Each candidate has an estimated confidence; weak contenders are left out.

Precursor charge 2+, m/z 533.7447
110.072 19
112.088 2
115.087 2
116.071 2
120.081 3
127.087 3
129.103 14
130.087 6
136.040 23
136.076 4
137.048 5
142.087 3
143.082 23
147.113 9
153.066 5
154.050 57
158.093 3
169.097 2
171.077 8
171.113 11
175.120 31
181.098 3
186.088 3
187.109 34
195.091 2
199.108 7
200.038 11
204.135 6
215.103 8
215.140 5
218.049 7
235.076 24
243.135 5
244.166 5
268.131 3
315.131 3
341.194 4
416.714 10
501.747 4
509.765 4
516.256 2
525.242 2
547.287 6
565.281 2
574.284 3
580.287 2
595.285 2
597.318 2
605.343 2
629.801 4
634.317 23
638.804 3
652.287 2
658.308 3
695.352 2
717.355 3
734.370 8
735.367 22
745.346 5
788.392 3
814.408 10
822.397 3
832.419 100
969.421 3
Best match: SM[Oxidation]PTSGSLDR (prob. 99%)
Calculated monoisotopic mass: 1065.4761 Da
Error: -1.1 ppm
Matched intensity: 42%
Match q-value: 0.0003
Residues whose order the peaks leave open: S1-M2, G6-D9
Peak labels: y1 +R = 175.120 | y5 = 547.287 | y6 +S = 634.317 | y7 +T = 735.367 | y8 +P = 832.419 | y8(2+) = 416.714 | b2 +SM[Oxidation] = 235.076 | y1-NH3 = 158.093 | y7-H2O = 717.355 | y8-H2O = 814.408 | b2-CH4SO = 171.077 | b3-CH4SO = 268.131 | parent-CH4SO(2+) = 501.747 | imm(R-NH3) = 112.088

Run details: Proteins were cut into peptides with trypsin. The peptide ions were fragmented by HCD.